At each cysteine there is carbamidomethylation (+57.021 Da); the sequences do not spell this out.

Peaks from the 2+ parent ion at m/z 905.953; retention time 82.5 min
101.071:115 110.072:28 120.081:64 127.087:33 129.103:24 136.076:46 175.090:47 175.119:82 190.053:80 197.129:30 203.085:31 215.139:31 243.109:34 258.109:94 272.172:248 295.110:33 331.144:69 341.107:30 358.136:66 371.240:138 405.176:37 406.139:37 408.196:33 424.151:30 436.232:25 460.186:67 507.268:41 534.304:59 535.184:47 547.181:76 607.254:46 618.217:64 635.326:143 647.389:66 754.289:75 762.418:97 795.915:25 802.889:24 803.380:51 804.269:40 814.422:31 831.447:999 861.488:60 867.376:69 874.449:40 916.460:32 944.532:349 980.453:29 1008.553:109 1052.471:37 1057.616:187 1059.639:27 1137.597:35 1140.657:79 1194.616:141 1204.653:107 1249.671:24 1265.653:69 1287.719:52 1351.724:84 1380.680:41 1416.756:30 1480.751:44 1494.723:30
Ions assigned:
175.119,y1 +R
436.232,y3 +NF
507.268,y4 +A
635.326,y6 +GA
831.447,y8 +PV
944.532,y9 +L
1057.616,y10 +I
1204.653,y11 +M(ox)
1351.724,y12 +F
1480.751,y13 +E
203.085,b2 +AM
331.144,b3 +Q
460.186,b4 +E
607.254,b5 +F
754.289,b6 +M(ox)
867.376,b7 +I
980.453,b8 +L
814.422,y8-NH3
1140.657,y11-CH4SO
1287.719,y12-CH4SO
1416.756,y13-CH4SO
795.915,y14-H2O++
803.380,b7-CH4SO
916.460,b8-CH4SO
175.090,a2
197.129,PV internal
258.109,QE internal
295.110,FM(ox) internal
405.176,QEF internal
408.196,FM(ox)I internal
424.151,EFM(ox) internal
101.071,imm Q
120.081,imm F
Sequences that fit:
#1 AMQEFM(ox)ILPVGAANFR (99%)
Chemical formula: C81H127N21O22S2
Theoretical neutral mass: 1809.8906 Da
Intensity explained: 63%
Bond coverage: 11 of 15
Species: Homo sapiens

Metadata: This sample is of Homo sapiens origin. Sample conditions: extract: whole proteome; method: triplex SILAC (light/medium/heavy), basic reversed-phase fractionation, Q Exactive; silac mix: light DMSO, medium lenalidomide 1 uM, heavy lenalidomide 10 uM; fraction: 03. Fragmentation technique: HCD.